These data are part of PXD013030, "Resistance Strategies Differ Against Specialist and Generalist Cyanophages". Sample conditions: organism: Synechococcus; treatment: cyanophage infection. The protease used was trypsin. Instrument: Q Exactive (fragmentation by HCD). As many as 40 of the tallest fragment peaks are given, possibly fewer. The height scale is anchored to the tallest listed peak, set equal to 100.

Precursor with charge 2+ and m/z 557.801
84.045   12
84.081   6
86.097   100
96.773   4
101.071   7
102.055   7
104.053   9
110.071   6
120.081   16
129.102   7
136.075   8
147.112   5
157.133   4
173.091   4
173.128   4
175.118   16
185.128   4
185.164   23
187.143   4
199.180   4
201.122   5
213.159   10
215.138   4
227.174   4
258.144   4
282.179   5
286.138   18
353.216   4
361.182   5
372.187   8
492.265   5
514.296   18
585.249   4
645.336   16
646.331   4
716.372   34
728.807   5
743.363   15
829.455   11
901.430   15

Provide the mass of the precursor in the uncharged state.
That works out to 1113.587 Da: (m/z − 1.00728) × 2.

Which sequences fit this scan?
GDLLAMPLER
Probability: 99%

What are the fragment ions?
84.05 [immonium E-H2O], 86.10 [immonium L/I], 102.06 [immonium E], 104.05 [immonium M], 157.13 [internal LA-CO], 175.12 [y1], 185.13 [internal LA], 199.18 [internal LL-CO], 227.17 [internal LL], 258.14 [a3], 286.14 [b3], 514.30 [y4], 645.34 [y5], 716.37 [y6], 829.46 [y7]